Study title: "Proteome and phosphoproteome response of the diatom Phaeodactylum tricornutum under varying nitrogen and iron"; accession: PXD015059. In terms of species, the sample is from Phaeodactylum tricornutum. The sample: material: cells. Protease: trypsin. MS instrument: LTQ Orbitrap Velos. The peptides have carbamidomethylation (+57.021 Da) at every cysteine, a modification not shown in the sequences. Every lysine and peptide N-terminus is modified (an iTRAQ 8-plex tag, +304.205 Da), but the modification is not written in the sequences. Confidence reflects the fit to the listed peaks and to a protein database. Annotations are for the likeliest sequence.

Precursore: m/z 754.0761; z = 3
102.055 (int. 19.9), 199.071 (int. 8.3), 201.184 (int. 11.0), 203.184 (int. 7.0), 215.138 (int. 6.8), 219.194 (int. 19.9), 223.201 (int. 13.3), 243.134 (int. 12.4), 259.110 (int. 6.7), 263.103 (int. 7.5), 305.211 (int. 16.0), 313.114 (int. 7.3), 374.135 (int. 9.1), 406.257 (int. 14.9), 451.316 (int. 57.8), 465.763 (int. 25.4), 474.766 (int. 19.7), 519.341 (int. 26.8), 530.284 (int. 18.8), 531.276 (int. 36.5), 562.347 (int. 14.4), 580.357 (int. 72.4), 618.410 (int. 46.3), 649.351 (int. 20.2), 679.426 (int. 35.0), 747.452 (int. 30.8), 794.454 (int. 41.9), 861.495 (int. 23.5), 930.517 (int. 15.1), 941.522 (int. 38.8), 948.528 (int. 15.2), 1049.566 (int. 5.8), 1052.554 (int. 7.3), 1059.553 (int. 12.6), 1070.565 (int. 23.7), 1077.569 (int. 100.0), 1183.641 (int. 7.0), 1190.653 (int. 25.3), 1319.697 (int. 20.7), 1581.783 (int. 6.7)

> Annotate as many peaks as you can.
Imm-E	102.06
int EI-CO	215.14
int EI	243.13
int FD	263.10
whole tag	305.21
b1	406.26
y1	451.32
b2	519.34
y2-H2O	562.35
y2	580.36
b3	618.41
y3	679.43
b4	747.45
y4	794.45
b5	861.50
b6-H2O	930.52
y5	941.52
b6	948.53
a7	1049.57
y6-H2O	1052.55
b7-H2O	1059.55
y6	1070.57
b7	1077.57
y7	1183.64
b8	1190.65
b9	1319.70
b11	1581.78

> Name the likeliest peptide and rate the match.
  TLVENSEIEFDVEK, confident, 99%

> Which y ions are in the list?
y1, y2, y3, y4, y5, y6 and y7.

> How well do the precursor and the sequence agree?
The theoretical m/z is 754.0771, which gives an error of -1.4 ppm.